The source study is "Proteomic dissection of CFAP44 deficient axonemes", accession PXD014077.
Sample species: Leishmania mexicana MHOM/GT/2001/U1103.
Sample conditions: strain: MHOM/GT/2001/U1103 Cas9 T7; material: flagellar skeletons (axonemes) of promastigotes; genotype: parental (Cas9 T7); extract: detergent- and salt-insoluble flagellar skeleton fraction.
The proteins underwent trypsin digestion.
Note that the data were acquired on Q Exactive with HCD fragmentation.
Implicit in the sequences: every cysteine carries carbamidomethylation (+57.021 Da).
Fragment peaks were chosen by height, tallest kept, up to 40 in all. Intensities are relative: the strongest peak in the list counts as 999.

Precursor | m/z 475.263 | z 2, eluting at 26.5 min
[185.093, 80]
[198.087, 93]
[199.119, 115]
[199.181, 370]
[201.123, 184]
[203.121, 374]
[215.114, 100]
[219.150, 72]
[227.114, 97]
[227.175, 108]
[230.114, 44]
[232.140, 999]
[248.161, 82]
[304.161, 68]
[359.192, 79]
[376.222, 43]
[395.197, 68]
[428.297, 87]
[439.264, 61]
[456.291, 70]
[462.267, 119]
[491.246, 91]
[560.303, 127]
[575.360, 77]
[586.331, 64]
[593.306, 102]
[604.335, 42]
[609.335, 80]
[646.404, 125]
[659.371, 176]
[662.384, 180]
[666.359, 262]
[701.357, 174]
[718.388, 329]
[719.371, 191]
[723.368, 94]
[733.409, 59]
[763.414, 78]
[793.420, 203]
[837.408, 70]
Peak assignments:
ion	m/z
y2	232.140
y5	593.306
y7	793.420
b4	456.291
b6	718.388
y2-NH3	215.114
b2-NH3	227.114
b4-NH3	439.264
b5-NH3	586.331
b6-NH3	701.357
a4	428.297
Candidate peptides:
1) RSIVFDGR (0.99)
Modifications: none | Elemental formula: C41H68N14O12 | Matched intensity: 39% | Protein: Cilia- and flagella-associated protein 61 N-terminal domain-containing protein (LMXM_26_0650, E9AY44) | Species: Leishmania mexicana | Stretches of unproven order: S2-I3, F5-D6, G7-R8